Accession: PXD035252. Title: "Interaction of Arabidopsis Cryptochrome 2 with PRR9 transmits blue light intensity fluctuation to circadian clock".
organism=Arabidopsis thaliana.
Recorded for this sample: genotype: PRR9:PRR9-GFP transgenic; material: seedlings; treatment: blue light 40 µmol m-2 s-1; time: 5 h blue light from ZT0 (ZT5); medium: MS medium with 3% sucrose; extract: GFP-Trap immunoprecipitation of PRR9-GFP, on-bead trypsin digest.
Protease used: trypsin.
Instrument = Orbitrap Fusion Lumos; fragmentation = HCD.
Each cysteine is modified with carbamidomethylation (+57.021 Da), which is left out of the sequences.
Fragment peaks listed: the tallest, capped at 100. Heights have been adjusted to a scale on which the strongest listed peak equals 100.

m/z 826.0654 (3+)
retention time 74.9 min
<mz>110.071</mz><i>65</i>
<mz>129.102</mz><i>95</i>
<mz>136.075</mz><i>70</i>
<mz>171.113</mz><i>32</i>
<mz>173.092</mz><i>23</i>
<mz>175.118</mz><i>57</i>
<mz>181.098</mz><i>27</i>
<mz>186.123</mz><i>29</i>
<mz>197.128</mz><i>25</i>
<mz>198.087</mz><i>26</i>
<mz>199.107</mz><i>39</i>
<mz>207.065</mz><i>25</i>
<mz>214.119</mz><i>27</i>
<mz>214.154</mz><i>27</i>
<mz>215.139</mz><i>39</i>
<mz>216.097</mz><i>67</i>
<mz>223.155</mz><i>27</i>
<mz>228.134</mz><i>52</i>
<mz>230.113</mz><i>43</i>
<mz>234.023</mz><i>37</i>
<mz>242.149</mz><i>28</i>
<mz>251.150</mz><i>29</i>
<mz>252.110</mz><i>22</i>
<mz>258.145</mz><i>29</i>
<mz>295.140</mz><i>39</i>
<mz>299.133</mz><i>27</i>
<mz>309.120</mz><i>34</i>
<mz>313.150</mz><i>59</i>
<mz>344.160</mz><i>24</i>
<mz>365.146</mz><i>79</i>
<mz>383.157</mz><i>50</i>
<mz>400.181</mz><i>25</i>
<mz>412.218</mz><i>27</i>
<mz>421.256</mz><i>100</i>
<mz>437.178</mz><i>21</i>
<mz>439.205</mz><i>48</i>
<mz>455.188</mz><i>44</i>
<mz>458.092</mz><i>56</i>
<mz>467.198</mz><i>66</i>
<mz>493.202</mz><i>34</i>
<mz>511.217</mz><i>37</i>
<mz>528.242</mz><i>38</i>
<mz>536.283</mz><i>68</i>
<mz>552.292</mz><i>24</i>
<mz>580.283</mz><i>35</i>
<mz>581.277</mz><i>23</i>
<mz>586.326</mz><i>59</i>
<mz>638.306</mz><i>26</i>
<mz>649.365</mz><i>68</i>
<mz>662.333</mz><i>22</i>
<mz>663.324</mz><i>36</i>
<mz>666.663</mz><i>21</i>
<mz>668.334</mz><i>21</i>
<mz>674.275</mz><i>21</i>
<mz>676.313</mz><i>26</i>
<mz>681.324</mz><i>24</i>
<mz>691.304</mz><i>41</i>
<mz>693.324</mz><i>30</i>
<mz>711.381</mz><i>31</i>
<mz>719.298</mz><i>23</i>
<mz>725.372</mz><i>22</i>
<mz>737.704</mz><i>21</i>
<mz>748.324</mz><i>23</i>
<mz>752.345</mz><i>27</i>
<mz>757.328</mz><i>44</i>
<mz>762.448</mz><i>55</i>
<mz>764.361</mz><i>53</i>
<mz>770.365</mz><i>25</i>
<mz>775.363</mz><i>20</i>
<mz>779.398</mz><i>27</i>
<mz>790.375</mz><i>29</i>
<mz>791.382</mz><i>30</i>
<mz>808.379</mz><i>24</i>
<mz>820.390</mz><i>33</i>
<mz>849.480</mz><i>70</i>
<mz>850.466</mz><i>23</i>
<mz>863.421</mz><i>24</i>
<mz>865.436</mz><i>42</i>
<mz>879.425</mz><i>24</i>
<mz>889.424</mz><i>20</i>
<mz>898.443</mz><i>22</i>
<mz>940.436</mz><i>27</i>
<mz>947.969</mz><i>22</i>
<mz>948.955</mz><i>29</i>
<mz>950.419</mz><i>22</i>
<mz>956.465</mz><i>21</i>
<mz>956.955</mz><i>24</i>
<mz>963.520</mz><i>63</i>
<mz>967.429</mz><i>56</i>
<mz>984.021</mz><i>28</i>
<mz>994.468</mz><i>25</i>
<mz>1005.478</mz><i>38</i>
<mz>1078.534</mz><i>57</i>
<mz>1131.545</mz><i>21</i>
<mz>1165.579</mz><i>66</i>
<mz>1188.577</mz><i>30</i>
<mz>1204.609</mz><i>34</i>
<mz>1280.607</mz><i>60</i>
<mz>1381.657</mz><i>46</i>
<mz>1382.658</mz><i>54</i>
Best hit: SQNHLTNGDKTDSDNSLIDVFR (99%)
Formula: C102H162N32O40 | Calculated mass: 2475.1626 Da | Share of listed intensity explained: 37% | Bond coverage: 15 of 21 | Measured neutral mass: 2475.174 Da | Residues whose order the peaks leave open: S1-Q2, N3-H4, N7-D9, S13-D14, V20-F21
Explained peaks:
- 110.07: immonium H
- 175.12: y1
- 198.09: b2-H2O
- 216.10: b2
- 421.26: y3
- 439.21: a4
- 467.20: b4
- 536.28: y4
- 580.28: b5
- 649.37: y5
- 663.32: b6-H2O
- 681.32: b6
- 691.30: b13-NH3(2+)
- 748.32: b14-H2O(2+)
- 757.33: b14(2+)
- 762.45: y6
- 820.39: precursor-NH3(3+)
- 849.48: y7
- 889.42: y16-H2O(2+)
- 940.44: y17-NH3(2+)
- 948.96: y17(2+)
- 963.52: y8
- 967.43: b9
- 1005.48: y18(2+)
- 1165.58: y10
- 1280.61: y11
- 1381.66: y12
- 1382.66: y12 iso1